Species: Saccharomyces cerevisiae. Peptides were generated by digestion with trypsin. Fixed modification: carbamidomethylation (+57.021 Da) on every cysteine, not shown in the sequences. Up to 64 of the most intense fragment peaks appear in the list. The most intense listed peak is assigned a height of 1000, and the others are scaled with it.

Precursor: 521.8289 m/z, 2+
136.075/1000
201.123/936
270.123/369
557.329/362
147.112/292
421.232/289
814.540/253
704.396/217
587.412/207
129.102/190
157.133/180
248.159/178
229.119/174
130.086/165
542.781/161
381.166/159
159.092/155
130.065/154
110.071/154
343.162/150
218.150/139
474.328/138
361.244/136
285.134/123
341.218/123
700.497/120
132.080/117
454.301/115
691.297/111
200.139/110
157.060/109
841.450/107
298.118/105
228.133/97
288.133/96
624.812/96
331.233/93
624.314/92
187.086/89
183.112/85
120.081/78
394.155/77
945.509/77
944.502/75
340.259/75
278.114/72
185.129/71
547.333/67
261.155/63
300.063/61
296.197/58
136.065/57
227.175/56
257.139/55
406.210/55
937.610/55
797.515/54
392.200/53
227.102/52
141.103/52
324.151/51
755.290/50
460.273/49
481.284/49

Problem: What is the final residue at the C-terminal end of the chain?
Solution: Residue: lysine (K).

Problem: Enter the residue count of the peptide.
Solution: 9 residues.

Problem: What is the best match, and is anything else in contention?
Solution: DLNILLITK [almost certain]

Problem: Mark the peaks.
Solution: [(129.102, "y1-H2O+"), (130.086, "y1-NH3+"), (147.112, "y1+"), (201.123, "a2+"), (229.119, "b2+"), (248.159, "y2+"), (340.259, "int. ILL"), (341.218, "int. LNI"), (343.162, "b3+"), (361.244, "y3+"), (454.301, "int. LNIL"), (474.328, "y4+"), (587.412, "y5+"), (700.497, "y6+"), (797.515, "y7-NH3+"), (814.540, "y7+")]

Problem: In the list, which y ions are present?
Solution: y1, y2, y3, y4, y5, y6 and y7.

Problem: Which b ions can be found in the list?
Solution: b2 and b3.